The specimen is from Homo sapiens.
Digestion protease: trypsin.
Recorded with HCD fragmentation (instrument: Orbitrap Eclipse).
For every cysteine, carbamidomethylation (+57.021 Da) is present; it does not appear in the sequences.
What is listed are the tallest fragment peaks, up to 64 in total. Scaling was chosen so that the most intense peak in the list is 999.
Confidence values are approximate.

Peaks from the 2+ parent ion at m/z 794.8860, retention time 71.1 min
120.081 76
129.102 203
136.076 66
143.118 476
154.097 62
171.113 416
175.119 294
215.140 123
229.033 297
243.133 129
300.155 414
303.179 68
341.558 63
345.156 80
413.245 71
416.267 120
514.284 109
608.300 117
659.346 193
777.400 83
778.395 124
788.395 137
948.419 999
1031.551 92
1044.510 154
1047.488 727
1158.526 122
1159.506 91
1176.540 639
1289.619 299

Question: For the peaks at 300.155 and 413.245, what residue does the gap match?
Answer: Between the peaks lies a gap of 113.090, matching leucine or isoleucine (L/I), for which the residue mass is 113.084.

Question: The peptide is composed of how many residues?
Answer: Peptide length = 13 residues.

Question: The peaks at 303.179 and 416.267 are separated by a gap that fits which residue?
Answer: The residue matching the gap of 113.088 is leucine or isoleucine (L/I), residue mass 113.084.

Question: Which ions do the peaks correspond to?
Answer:
- a2, 143.118
- b2, 171.113
- y1, 175.119
- internal LE-CO, 215.140
- internal LE, 243.133
- b3, 300.155
- y2, 303.179
- b4, 413.245
- y3, 416.267
- y5, 659.346
- y6, 788.395
- y7, 948.419
- y8, 1047.488
- y9-H2O, 1158.526
- y9-NH3, 1159.506
- y9, 1176.540
- y10, 1289.619

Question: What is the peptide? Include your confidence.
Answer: {"GLELEVCENELQR": "99%"}

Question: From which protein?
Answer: Leucine zipper putative tumor suppressor 1 (LZTS1, Q9Y250), residues 444 to 456.

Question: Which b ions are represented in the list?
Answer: b2, b3 and b4.